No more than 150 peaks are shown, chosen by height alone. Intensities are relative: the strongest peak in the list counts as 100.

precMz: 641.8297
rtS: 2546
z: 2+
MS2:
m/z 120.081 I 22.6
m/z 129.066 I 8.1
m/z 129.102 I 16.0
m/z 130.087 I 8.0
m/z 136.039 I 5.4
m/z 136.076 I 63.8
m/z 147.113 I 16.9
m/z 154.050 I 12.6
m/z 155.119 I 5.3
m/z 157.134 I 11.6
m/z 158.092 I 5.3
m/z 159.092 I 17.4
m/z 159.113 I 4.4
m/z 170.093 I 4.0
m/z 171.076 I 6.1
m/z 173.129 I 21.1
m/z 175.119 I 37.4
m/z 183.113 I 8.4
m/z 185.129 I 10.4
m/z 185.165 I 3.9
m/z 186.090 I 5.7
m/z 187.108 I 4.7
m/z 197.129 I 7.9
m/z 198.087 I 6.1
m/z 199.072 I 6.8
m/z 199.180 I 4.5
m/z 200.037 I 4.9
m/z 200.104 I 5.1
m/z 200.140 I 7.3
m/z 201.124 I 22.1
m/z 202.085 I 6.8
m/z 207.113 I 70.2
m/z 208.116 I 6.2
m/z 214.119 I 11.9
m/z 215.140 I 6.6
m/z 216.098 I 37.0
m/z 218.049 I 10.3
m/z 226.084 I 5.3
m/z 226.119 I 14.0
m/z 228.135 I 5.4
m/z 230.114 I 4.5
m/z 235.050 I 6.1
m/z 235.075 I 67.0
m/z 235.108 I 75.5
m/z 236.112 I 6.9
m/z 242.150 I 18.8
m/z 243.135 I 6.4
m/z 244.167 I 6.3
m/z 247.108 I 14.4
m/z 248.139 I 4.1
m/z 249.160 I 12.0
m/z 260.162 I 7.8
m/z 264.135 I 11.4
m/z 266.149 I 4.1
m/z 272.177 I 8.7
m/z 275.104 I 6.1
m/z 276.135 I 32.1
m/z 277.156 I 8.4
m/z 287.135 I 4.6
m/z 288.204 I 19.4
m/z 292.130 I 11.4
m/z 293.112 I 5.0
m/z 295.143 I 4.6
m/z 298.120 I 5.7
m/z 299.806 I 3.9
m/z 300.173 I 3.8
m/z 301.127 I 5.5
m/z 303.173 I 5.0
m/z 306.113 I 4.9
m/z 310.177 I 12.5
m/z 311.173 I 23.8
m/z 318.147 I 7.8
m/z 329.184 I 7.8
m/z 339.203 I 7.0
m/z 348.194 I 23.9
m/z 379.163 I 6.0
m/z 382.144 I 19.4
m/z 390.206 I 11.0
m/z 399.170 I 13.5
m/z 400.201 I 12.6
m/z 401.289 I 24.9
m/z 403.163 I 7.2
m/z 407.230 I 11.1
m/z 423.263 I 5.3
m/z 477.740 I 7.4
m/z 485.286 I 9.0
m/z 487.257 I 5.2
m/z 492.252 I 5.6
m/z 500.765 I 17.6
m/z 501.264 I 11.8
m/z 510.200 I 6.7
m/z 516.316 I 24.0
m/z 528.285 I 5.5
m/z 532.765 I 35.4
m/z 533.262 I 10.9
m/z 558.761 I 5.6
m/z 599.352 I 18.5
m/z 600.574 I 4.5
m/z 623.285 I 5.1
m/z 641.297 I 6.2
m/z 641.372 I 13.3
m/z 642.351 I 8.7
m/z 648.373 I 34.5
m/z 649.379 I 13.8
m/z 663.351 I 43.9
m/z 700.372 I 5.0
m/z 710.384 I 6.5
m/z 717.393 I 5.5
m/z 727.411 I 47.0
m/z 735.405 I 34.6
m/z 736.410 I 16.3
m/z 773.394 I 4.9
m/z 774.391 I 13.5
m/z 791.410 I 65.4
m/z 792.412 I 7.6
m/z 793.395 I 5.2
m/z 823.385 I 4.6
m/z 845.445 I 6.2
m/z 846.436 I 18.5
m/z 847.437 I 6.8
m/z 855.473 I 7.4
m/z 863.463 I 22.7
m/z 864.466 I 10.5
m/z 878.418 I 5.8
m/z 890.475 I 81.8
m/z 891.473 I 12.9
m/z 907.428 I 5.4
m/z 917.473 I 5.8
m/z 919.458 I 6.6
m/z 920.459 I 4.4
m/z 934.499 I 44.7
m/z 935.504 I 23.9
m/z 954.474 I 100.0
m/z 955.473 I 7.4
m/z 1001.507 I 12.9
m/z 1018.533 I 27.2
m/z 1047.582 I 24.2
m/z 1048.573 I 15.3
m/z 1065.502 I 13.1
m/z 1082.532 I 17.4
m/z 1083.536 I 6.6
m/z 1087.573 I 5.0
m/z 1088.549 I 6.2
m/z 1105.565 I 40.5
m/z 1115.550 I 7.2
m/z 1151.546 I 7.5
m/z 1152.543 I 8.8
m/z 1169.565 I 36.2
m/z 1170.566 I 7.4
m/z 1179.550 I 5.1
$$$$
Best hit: ISQYQM[+15.9949]DILR
P(correct): 0.99
Monoisotopic mass: 1281.6387 Da; Share of listed intensity explained: 40%; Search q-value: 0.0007; Observed mass: 1281.645 Da
Peak identities:
136.076	Imm-Y
158.092	y1-17
173.129	a2
175.119	y1
183.113	b2-18
201.124	b2
288.204	y2
311.173	b3-18
329.184	b3
379.163	internal-SQY
401.289	y3
477.740	y7^2+
492.252	b4
516.316	y4
532.765	y8-18^2+
533.262	y8-18^2+ iso1
599.352	y5-64
663.351	y5
727.411	y6-64
773.394	y6-18
774.391	y6-17
791.410	y6
792.412	y6 iso1
890.475	y7-64
891.473	y7-64 iso1
954.474	y7
955.473	y7 iso1
1018.533	y8-64
1065.502	y8-17
1082.532	y8
1083.536	y8 iso1
1105.565	y9-64
1151.546	y9-18
1152.543	y9-17
1169.565	y9
1170.566	y9 iso1

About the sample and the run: Protease used: trypsin. What were the spectra measured on? Orbitrap Fusion Lumos.